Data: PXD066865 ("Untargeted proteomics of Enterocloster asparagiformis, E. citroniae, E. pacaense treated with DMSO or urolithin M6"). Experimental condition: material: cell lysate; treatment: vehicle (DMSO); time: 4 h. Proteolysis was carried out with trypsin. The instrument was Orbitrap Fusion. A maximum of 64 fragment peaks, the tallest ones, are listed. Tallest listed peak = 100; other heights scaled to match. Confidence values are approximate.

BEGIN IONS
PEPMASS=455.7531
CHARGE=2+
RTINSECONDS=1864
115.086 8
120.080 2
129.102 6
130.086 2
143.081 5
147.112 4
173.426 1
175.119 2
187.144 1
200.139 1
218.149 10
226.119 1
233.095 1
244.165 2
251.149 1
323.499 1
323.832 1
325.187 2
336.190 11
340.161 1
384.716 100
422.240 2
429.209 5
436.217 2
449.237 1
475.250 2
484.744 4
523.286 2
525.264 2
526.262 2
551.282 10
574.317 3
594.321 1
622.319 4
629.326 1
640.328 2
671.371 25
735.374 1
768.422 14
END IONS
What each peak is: 147.11 [y1 +K]; 218.15 [y2 +A]; 475.25 [y4 +QE]; 574.32 [y5 +V]; 671.37 [y6 +P]; 336.19 [y6 2+]; 768.42 [y7 +P]; 384.72 [y7 2+]; 143.08 [b2 +AA]; 129.10 [y1-H2O]; 130.09 [y1-NH3]; 200.14 [y2-H2O]; 115.09 [a2]; 325.19 [int(PVQ)]; 422.24 [int(PPVQ)]; 525.26 [int(PVQEA)]; 551.28 [int(PPVQE)]; 622.32 [int(PPVQEA)]
Best match: AAPPVQEAK
ID confidence: 99%
Other candidates: none
Mods: none
Monoisotopic mass: 909.4920 Da
Cleavages seen: 6 of 8
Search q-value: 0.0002
Taxon: [Clostridium] asparagiforme
Observed mass: 909.492 Da